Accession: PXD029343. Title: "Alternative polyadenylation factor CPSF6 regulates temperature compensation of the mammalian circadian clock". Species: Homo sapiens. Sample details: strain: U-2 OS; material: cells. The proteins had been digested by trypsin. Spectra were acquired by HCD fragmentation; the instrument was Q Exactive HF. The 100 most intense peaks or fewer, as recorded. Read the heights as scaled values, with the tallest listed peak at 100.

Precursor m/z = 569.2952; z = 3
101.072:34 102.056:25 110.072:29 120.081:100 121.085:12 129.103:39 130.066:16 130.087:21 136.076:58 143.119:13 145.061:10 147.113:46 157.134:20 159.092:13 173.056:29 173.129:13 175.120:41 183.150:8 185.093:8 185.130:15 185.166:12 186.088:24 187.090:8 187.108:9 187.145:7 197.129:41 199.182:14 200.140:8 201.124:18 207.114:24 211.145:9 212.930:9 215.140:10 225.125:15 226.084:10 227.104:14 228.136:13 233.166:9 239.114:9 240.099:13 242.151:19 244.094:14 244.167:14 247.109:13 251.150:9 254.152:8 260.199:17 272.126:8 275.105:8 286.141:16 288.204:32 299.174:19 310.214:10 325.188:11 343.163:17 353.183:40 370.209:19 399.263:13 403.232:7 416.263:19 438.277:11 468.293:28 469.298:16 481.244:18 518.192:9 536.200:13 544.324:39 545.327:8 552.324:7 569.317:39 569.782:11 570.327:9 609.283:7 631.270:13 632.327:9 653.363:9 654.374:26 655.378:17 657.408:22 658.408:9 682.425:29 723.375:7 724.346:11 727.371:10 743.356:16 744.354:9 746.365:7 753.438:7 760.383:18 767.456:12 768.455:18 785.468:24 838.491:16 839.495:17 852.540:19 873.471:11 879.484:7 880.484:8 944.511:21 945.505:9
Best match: EYENIIALQENELK (prob. 0.99)
Elemental formula: C75H120N18O27
Cleavages seen: 7 of 13
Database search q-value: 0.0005
Protein match: Nucleobindin-2 (NUCB2, P80303)
Location: 349-362
Precursor neutral mass: 1704.864 Da
Order not fixed by the main ion series: E1-N4, E10-E12
Fragment ions:
101.072 immonium Q
102.056 a1
129.103 y1-H2O
130.087 y1-NH3
136.076 immonium Y
147.113 y1
260.199 y2
275.105 b2-H2O
518.192 b4-H2O
536.200 b4
631.270 b5-H2O
632.327 y5
743.356 y6-NH3
744.354 y6-NH3 isotope
760.383 y6
873.471 y7
944.511 y8